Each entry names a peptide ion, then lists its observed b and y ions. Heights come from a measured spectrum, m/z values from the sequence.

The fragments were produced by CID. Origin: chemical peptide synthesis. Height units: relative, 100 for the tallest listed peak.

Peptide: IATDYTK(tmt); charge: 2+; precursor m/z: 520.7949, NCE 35
185.128 / 10 "b2"
286.176 / 8 "b3"
376.276 / 58 "y1"
378.210 / 1 "y4^2+"
401.203 / 17 "b4"
428.734 / 51 "y5^2+"
464.253 / 11 "y6^2+"
477.323 / 100 "y2"
564.266 / 35 "b5"
640.387 / 47 "y3"
665.314 / 12 "b6"
755.414 / 22 "y4"
856.461 / 30 "y5"
927.498 / 3 "y6"

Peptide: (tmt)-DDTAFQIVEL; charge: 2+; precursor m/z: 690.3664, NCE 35
261.145 / 20 "y2"
345.197 / 8 "b1"
360.213 / 16 "y3"
460.224 / 12 "b2"
473.297 / 20 "y4"
561.272 / 100 "b3"
601.356 / 16 "y5"
632.309 / 20 "b4"
748.424 / 8 "y6"
779.377 / 24 "b5"
907.436 / 48 "b6"
1020.520 / 60 "b7"
1119.588 / 96 "b8"

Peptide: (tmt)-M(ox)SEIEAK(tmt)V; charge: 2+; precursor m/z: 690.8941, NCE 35
377.206 / 8 "b1"
459.279 / 2 "y6^2+"
464.238 / 4 "b2"
475.344 / 12 "y2"
502.795 / 4 "y7^2+"
546.381 / 31 "y3"
593.280 / 16 "b3"
632.355 / 100 "b7^2+"
675.424 / 18 "y4"
706.364 / 5 "b4"
788.508 / 22 "y5"
835.407 / 16 "b5"
906.444 / 6 "b6"
917.551 / 8 "y6"
1004.583 / 19 "y7"

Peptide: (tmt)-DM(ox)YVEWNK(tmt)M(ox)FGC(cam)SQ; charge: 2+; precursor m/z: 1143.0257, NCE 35
345.197 / 7 "b1"
655.296 / 4 "b3"
754.364 / 7 "b4"
770.897 / 4 "b8^2+"
844.415 / 7 "b9^2+"
883.407 / 19 "b5"
917.949 / 11 "b10^2+"
946.460 / 4 "b11^2+"
1026.475 / 11 "b12^2+"
1069.486 / 11 "b6"
1069.991 / 48 "b13^2+"
1102.522 / 100 "y7"
1183.529 / 7 "b7"
1216.565 / 7 "y8"
1402.645 / 11 "y9"
1531.687 / 11 "y10"
1540.787 / 4 "b8"
1940.854 / 4 "y13"

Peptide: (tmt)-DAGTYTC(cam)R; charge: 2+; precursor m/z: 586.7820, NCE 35
175.119 / 26 "y1"
300.134 / 6 "y4^2+"
335.150 / 9 "y2"
345.197 / 60 "b1"
350.658 / 1 "y5^2+"
414.687 / 6 "y7^2+"
416.234 / 23 "b2"
436.197 / 7 "y3"
473.256 / 26 "b3"
574.303 / 49 "b4"
599.261 / 12 "y4"
700.308 / 15 "y5"
737.367 / 63 "b5"
757.330 / 24 "y6"
828.367 / 100 "y7"
838.414 / 64 "b6"
998.445 / 62 "b7"

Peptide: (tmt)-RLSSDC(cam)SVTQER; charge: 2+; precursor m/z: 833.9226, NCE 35
386.271 / 6 "b1"
432.220 / 1 "y3"
499.355 / 1 "b2"
518.258 / 1 "b7^2+"
533.268 / 3 "y4"
586.387 / 1 "b3"
618.316 / 1 "b9^2+"
632.336 / 3 "y5"
673.419 / 3 "b4"
682.346 / 5 "b10^2+"
719.368 / 4 "y6"
746.867 / 13 "b11^2+"
788.446 / 100 "b5"
879.399 / 77 "y7"
994.426 / 2 "y8"
1035.509 / 1 "b7"
1081.458 / 2 "y9"
1134.578 / 4 "b8"
1168.490 / 5 "y10"
1235.625 / 2 "b9"
1281.574 / 10 "y11"
1363.684 / 1 "b10"
1492.726 / 18 "b11"

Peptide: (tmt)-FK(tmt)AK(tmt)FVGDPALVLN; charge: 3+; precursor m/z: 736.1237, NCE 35
626.387 / 6 "y6"
704.968 / 6 "b6^2+"
790.992 / 100 "b8^2+"
875.037 / 18 "b10^2+"
931.579 / 58 "b11^2+"
981.113 / 62 "b12^2+"
1037.655 / 2 "b13^2+"

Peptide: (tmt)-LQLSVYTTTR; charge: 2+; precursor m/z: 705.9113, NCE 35
276.167 / 2 "y2"
343.254 / 43 "b1"
377.214 / 5 "y3"
470.759 / 4 "y8^2+"
471.313 / 52 "b2"
478.262 / 9 "y4"
584.397 / 35 "b3"
641.325 / 27 "y5"
671.429 / 34 "b4"
740.394 / 14 "y6"
770.497 / 55 "b5"
827.426 / 53 "y7"
933.561 / 47 "b6"
940.510 / 51 "y8"
1034.608 / 31 "b7"
1068.568 / 100 "y9"
1135.656 / 7 "b8"
1236.704 / 12 "b9"